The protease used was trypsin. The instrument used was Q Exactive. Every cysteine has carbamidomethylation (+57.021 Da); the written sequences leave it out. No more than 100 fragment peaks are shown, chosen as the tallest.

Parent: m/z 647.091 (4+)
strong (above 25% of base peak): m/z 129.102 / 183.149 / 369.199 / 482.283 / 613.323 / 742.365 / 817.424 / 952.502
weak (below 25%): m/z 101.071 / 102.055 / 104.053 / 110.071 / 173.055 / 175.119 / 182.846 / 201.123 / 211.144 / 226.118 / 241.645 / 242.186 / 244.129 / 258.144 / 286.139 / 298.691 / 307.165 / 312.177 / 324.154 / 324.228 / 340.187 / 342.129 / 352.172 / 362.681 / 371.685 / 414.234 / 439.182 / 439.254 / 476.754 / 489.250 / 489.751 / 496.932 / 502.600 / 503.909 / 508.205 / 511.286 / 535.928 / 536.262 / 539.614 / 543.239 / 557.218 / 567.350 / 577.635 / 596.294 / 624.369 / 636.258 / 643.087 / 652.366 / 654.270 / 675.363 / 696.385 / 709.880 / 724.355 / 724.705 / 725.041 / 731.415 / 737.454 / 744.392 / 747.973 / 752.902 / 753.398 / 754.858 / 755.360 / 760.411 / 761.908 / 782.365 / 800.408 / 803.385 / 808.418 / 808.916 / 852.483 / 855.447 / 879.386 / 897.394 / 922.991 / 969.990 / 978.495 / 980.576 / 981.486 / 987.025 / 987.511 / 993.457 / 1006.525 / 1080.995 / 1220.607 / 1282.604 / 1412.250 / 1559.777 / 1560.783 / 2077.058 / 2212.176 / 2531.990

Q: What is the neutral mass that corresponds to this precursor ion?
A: Take the m/z, subtract 1.00728, multiply what remains by 4, and you get 2584.335 Da.

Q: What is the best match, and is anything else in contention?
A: DGLKPIIDKPPEDSQPLEMLGHR
Conf.: high

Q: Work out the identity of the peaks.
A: 101.071: immonium Q; 102.055: immonium E; 104.053: immonium M; 110.071: immonium H; 173.055: b2; 175.119: y1; 183.149: internal PI-28; 211.144: internal PI; 226.118: internal QP; 241.645: y4^2+; 242.186: internal LK; 244.129: internal DK; 258.144: a3; 286.139: b3; 307.165: y5^2+; 312.177: y2; 324.154: internal PPE; 324.228: internal PII; 340.187: internal PLE; 342.129: internal PED; 352.172: y3-17; 362.681: y6-18^2+; 369.199: y3; 371.685: y6^2+; 414.234: b4; 439.182: internal PPED; 439.254: internal PIID; 476.754: y8^2+; 482.283: y4; 502.600: b14^3+; 511.286: b5; 535.928: y14^3+; 536.262: y14^3+ isotope; 557.218: internal PEDSQ; 567.350: internal PIIDK; 577.635: b16^3+; 596.294: y5-17; 613.323: y5; 624.369: b6; 652.366: b12^2+; 654.270: internal PPEDSQ; 709.880: b13^2+; 724.355: y6-18; 724.705: y19^3+; 737.454: b7; 742.365: y6; 744.392: b14-18^2+; 753.398: b14^2+; 754.858: y13^2+; 803.385: y14^2+; 808.418: b15-18^2+; 808.916: b15-17^2+; 817.424: b15^2+; 852.483: b8; 855.447: y7; 952.502: y8; 978.495: b18-17^2+; 980.576: b9; 981.486: y17^2+

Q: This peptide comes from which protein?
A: Inter-alpha-trypsin inhibitor heavy chain H1 (ITIH1, A0A9L0S1S1), residues 617 to 639.

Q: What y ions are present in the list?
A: y1, y2, y3, y4, y5, y6, y7, y8, y13, y14, y17 and y19.